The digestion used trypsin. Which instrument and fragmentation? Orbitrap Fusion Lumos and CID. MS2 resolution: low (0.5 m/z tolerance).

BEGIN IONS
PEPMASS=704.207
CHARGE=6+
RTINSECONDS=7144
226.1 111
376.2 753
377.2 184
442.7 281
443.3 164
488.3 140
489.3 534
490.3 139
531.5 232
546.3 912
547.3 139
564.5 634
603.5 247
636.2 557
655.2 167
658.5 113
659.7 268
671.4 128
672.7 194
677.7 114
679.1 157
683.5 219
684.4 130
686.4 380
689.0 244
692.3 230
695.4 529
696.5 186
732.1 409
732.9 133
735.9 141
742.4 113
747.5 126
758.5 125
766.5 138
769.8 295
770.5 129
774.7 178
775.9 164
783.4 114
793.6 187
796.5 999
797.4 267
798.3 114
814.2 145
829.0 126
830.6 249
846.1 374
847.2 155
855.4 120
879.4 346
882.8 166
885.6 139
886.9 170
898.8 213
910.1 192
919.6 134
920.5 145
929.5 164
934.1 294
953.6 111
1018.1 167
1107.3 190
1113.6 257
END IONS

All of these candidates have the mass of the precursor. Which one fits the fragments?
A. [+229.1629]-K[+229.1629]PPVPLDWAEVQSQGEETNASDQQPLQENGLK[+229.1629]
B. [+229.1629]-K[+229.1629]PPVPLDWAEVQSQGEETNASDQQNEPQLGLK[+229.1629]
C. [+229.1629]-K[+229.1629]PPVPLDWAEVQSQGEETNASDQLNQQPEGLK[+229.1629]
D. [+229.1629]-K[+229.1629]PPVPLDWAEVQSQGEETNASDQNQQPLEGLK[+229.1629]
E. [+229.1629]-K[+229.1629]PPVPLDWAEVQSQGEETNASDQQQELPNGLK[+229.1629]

Option: B; peptide: [+229.1629]-K[+229.1629]PPVPLDWAEVQSQGEETNASDQQNEPQLGLK[+229.1629].

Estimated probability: 99%
Annotation: 376.2 y(1), 377.2 y(1) isotope, 489.3 y(2), 490.3 y(2) isotope, 546.3 y(3), 547.3 y(3) isotope, 564.5 y(8)^2, 603.5 b(7)^2, 732.1 b(9)^2, 770.5 y(5)-17, 793.6 y(12)^2, 796.5 b(10)^2, 829.0 y(13)^2, 846.1 b(11)^2, 910.1 b(12)^2, 953.6 b(13)^2